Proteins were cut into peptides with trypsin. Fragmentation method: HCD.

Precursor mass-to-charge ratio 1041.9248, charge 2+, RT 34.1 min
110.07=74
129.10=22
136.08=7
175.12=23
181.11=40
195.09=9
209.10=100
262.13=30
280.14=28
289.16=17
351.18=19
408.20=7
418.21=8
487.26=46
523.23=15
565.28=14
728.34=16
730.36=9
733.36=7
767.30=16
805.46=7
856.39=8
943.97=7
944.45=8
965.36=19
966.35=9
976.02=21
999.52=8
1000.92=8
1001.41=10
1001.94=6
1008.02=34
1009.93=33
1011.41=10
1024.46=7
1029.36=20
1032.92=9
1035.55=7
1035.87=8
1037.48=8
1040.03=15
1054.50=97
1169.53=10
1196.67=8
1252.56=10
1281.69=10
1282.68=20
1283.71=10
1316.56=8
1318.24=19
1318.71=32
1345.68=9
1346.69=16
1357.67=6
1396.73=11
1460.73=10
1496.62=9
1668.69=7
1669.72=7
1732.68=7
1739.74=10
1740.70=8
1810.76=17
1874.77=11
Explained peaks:
175.12,y1 +R
289.16,y2 +N
418.21,y3 +E
565.28,y4 +F
728.34,y5 +Y
856.39,y6 +Q
1054.50,y8 +PT
1169.53,y9 +D
1316.56,y10 +M(+15.99)
1732.68,y14
1874.77,y16 +AA
209.10,b2 +HA
280.14,b3 +A
351.18,b4 +A
408.20,b5 +G
523.23,b6 +D
767.30,b8 +ED
1029.36,b10 +M(+15.99)D
1037.48,y8-NH3
1252.56,y10-CH4SO
1668.69,y14-CH4SO
1810.76,y16-CH4SO
262.13,b3-H2O
965.36,b10-CH4SO
181.11,a2
1009.93,precursor-CH4SO++
1032.92,precursor-H2O++
110.07,Imm-H
136.08,Imm-Y
Proposed peptide: HAAAGDEDM(+15.99)DPTQYFENR (0.99)
Calculated monoisotopic mass: 2081.8385 Da; Precursor mass error: -1.7 ppm; Matched intensity: 61%; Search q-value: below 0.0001; Neutral mass: 2081.835 Da